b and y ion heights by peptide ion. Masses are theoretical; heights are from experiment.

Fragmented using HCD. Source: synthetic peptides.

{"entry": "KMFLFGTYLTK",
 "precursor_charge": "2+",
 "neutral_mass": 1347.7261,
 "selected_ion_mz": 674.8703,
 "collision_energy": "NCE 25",
 "ions": [[1220.638,75,"y10"],[1202.628,23,"b10"],[1101.580,41,"b9"],[1089.598,100,"y9"],[988.496,17,"b8"],[942.529,44,"y8"],[829.445,75,"y7"],[825.433,7,"b7"],[724.385,4,"b6"],[682.377,65,"y6"],[667.364,32,"b5"],[625.356,4,"y5"],[610.823,3,"y10^2"],[601.818,6,"b10^2"],[524.308,8,"y4"],[520.295,35,"b4"],[413.220,3,"b7^2"],[407.211,18,"b3"],[361.245,15,"y3"],[260.143,27,"b2"],[248.160,52,"y2"],[147.113,30,"y1"]]}

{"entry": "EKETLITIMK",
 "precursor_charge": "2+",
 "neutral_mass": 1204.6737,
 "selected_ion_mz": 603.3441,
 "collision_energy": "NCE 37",
 "ions": [[948.543,21,"y8"],[819.501,21,"y7"],[815.451,5,"b7"],[718.453,10,"y6"],[605.369,21,"y5"],[492.285,33,"y4"],[391.237,21,"y3"],[387.187,15,"b3"],[278.153,59,"y2"],[258.145,13,"b2"],[147.113,100,"y1"]]}

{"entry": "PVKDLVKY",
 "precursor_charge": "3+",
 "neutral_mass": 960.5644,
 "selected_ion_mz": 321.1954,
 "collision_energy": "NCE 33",
 "ions": [[765.451,11,"y6"],[652.403,2,"b6"],[637.356,13,"y5"],[553.334,11,"b5"],[522.329,6,"y4"],[440.250,33,"b4"],[409.245,20,"y3"],[383.229,7,"y6^2"],[325.223,7,"b3"],[310.176,100,"y2"],[277.171,2,"b5^2"],[220.629,21,"b4^2"],[197.128,26,"b2"],[182.081,39,"y1"],[163.115,5,"b3^2"]]}

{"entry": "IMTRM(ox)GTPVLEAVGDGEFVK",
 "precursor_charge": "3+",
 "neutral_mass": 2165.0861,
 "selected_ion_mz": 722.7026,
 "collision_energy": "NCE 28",
 "ions": [[1316.670,7,"b12"],[1163.594,18,"y11"],[1116.590,13,"b10"],[1050.510,33,"y10"],[1003.506,40,"b9"],[961.488,7,"y18^2"],[921.468,46,"y9"],[850.430,51,"y8"],[807.385,36,"b7"],[751.362,100,"y7"],[694.341,19,"y6"],[680.361,7,"y13^2"],[658.839,23,"b12^2"],[623.320,33,"b11^2"],[579.314,21,"y5"],[558.799,17,"b10^2"],[502.257,24,"b9^2"],[452.723,11,"b8^2"],[404.196,4,"b7^2"],[393.250,8,"y3"],[246.181,4,"y2"],[245.132,6,"b2"],[197.128,9,"y3^2"],[147.113,18,"y1"]]}

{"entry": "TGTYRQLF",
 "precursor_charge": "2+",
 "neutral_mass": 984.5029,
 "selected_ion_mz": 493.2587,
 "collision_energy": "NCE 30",
 "ions": [[884.462,58,"y7"],[827.441,79,"y6"],[820.431,51,"b7"],[726.393,80,"y5"],[707.347,63,"b6"],[579.289,17,"b5"],[563.330,39,"y4"],[414.224,7,"y6^2"],[410.719,9,"b7^2"],[407.229,2,"y3"],[363.700,2,"y5^2"],[354.177,18,"b6^2"],[279.170,19,"y2"],[260.124,19,"b3"],[166.086,100,"y1"],[159.076,61,"b2"]]}

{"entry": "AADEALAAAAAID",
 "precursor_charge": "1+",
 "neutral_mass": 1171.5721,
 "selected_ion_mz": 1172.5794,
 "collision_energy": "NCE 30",
 "ions": [[926.458,13,"b11"],[855.421,52,"b10"],[784.384,79,"b9"],[713.346,100,"b8"],[642.309,82,"b7"],[571.272,56,"b6"],[458.188,36,"b5"],[387.151,26,"b4"]]}

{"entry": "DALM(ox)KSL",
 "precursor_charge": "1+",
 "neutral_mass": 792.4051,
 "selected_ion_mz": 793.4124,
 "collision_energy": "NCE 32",
 "ions": [[678.385,5,"y6"],[662.318,22,"b6"],[607.348,7,"y5"],[575.286,12,"b5"],[494.264,22,"y4"],[447.191,44,"b4"],[347.229,55,"y3"],[300.155,100,"b3"],[187.071,19,"b2"]]}

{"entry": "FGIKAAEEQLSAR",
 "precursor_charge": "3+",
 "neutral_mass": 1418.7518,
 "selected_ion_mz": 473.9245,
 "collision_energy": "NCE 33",
 "ions": [[974.494,14,"b9"],[903.453,5,"y8"],[846.436,12,"b8"],[832.416,3,"y7"],[717.393,24,"b7"],[703.373,9,"y6"],[636.849,3,"y12^2"],[608.338,1,"y11^2"],[588.350,13,"b6"],[574.331,27,"y5"],[551.796,8,"y10^2"],[517.313,6,"b5"],[446.276,94,"b4"],[423.721,8,"b8^2"],[359.200,4,"b7^2"],[333.188,100,"y3"],[318.181,3,"b3"],[246.156,14,"y2"],[223.642,3,"b4^2"],[205.097,11,"b2"],[175.119,27,"y1"]]}

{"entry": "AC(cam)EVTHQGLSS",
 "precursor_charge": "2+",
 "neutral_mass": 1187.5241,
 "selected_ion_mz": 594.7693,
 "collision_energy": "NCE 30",
 "ions": [[996.457,45,"b9"],[957.464,88,"y9"],[883.373,58,"b8"],[828.421,43,"y8"],[826.351,15,"b7"],[729.353,41,"y7"],[628.305,22,"y6"],[559.251,11,"y10^2"],[542.248,7,"b10^2"],[491.246,13,"y5"],[460.186,9,"b4"],[442.190,17,"b8^2"],[361.118,48,"b3"],[232.075,100,"b2"],[193.082,77,"y2"],[106.050,13,"y1"]]}

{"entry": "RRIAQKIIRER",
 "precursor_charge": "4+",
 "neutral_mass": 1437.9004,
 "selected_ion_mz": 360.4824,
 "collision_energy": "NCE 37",
 "ions": [[625.389,12,"b5"],[507.314,13,"y8^2"],[497.331,12,"b4"],[471.796,25,"y7^2"],[428.274,14,"y10^3"],[407.767,44,"y6^2"],[377.246,71,"b6^2"],[343.719,37,"y5^2"],[313.198,17,"b5^2"],[304.162,28,"y2"],[289.528,9,"b7^3"],[287.177,13,"y4^2"],[249.169,12,"b4^2"],[175.119,100,"y1"],[157.108,35,"b2^2"]]}

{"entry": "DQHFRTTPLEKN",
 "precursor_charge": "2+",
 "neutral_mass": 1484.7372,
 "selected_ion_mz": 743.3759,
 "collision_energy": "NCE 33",
 "ions": [[1225.596,100,"b10"],[1105.600,16,"y9"],[1096.553,50,"b9"],[886.417,42,"b7"],[785.369,8,"b6"],[685.862,20,"y11^2"],[684.321,11,"b5"],[677.349,50,"b11^2"],[621.833,20,"y10^2"],[613.302,36,"b10^2"],[600.335,38,"y5"],[548.780,15,"b9^2"],[443.712,27,"b7^2"],[390.198,17,"y3"],[381.152,29,"b3"],[261.156,68,"y2"],[244.093,8,"b2"],[133.061,13,"y1"]]}

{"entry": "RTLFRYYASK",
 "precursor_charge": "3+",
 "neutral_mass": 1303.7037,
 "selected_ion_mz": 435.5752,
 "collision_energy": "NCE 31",
 "ions": [[631.309,9,"y5"],[579.806,100,"b9^2"],[574.809,9,"y9^2"],[536.290,80,"b8^2"],[500.772,67,"b7^2"],[419.240,28,"b6^2"],[371.240,22,"b3"],[337.708,50,"b5^2"],[305.182,13,"y3"],[234.145,28,"y2"],[147.113,46,"y1"]]}

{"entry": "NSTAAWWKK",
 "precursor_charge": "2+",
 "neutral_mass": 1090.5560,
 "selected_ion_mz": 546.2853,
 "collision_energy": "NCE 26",
 "ions": [[977.520,13,"y8"],[945.458,4,"b8"],[890.488,100,"y7"],[817.363,6,"b7"],[789.441,85,"y6"],[718.404,48,"y5"],[647.366,32,"y4"],[631.283,6,"b6"],[489.264,67,"y8^2"],[461.287,20,"y3"],[445.748,31,"y7^2"],[445.204,8,"b5"],[395.224,3,"y6^2"],[374.167,5,"b4"],[303.130,12,"b3"],[275.208,16,"y2"],[202.082,57,"b2"],[147.113,26,"y1"]]}